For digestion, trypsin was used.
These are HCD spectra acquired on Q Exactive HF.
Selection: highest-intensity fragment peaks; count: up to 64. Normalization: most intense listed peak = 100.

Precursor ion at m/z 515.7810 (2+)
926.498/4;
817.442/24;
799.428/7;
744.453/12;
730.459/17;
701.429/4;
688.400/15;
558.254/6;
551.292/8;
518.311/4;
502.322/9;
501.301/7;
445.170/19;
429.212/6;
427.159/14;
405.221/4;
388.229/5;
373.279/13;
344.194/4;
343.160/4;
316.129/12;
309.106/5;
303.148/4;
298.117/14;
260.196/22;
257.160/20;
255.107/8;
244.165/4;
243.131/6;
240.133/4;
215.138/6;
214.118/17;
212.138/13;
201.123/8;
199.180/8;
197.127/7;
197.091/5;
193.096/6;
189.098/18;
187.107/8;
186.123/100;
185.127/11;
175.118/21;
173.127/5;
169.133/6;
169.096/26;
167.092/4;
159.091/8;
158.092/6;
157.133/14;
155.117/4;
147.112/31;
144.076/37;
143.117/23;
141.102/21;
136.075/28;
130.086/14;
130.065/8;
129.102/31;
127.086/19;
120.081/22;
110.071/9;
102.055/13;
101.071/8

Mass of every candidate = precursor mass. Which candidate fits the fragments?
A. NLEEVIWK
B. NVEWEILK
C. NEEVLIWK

B, NVEWEILK. Matched ions (b and y): 1 for A, 8 for B and 1 for C.

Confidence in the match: 99%
Assigned peaks: 102.06 [Imm-E] | 129.10 [y1-H2O] | 130.09 [y1-NH3] | 147.11 [y1] | 159.09 [Imm-W] | 186.12 [a2] | 197.09 [b2-NH3] | 214.12 [b2] | 260.20 [y2] | 343.16 [b3] | 373.28 [y3] | 427.16 [EWE-H2O internal] | 429.21 [WEI internal] | 445.17 [EWE internal] | 502.32 [y4] | 558.25 [EWEI internal] | 688.40 [y5] | 799.43 [y6-H2O] | 817.44 [y6]